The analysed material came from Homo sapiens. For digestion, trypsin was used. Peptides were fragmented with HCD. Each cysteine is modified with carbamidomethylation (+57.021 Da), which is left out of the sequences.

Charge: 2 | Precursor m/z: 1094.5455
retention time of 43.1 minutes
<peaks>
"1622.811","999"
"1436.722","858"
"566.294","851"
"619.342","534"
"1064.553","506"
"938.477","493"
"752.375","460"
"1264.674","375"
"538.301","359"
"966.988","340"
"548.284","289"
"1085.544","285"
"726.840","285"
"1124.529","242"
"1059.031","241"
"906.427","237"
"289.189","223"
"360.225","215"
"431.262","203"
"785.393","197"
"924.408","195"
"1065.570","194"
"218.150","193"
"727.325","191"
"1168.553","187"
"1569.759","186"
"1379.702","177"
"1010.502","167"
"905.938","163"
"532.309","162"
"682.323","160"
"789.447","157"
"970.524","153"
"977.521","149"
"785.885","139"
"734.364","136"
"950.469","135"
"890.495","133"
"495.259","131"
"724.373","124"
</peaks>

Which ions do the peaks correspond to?
1622.81 [y17]; 1436.72 [y16]; 566.29 [b7]; 619.34 [y7]; 1064.55 [y12]; 938.48 [y20^2]; 752.38 [b8]; 1264.67 [y14]; 538.30 [a7]; 966.99 [y21^2]; 548.28 [b7-H2O]; 1085.54 [prec-H2O^2]; 1124.53 [b12]; 1059.03 [y23^2]; 289.19 [y3]; 360.23 [y4]; 431.26 [y5]; 218.15 [y2]; 1569.76 [b17]; 1379.70 [y15]; 1010.50 [y22^2]; 532.31 [y6]; 789.45 [y9]; 977.52 [y11]; 734.36 [b8-H2O]; 890.50 [y10]; 495.26 [internal PSGPGV]; 724.37 [a8]

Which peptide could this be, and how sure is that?
APSGPGVWGDSISSTAVSTAAAAK
Confidence in the match: secure, 99%